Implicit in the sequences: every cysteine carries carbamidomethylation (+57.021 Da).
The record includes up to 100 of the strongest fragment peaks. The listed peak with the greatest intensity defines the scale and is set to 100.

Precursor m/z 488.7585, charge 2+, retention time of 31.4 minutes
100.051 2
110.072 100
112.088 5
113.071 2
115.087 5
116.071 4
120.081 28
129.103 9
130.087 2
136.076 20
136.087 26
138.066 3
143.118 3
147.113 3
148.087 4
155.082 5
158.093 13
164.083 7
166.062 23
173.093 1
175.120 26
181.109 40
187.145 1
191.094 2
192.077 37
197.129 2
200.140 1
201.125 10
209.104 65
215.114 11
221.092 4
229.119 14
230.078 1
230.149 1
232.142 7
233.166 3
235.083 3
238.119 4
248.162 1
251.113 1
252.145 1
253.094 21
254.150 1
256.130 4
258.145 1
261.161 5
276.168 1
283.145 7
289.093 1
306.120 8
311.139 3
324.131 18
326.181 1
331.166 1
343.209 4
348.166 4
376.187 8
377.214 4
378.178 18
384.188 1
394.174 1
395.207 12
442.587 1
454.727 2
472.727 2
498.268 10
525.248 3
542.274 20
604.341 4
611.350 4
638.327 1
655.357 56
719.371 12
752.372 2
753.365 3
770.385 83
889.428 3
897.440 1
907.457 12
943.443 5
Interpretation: SGLDNITTR
Confidence in the match: 90%
Modifications: none
Intensity explained: 8%
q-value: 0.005
Order not fixed by the main ion series: S1-L3, N5-I6
Interpreted peaks:
ion	m/z
y1	175.120
y2	276.168
y3	377.214
y5	604.341
y6	719.371
b3	258.145
y1-NH3	158.093
a3	230.149
immonium R-NH3	112.088
Apparently also in the isolation window: AHDLFYGR (2+, m/z 489.75): b2 209.104, y2 232.142, b3 324.131, y3 395.207, y4 542.274, y5 655.357, y6 770.385

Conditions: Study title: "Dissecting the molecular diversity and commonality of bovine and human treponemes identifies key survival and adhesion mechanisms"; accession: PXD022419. The proteins had been digested by trypsin. Source instrument: Q Exactive.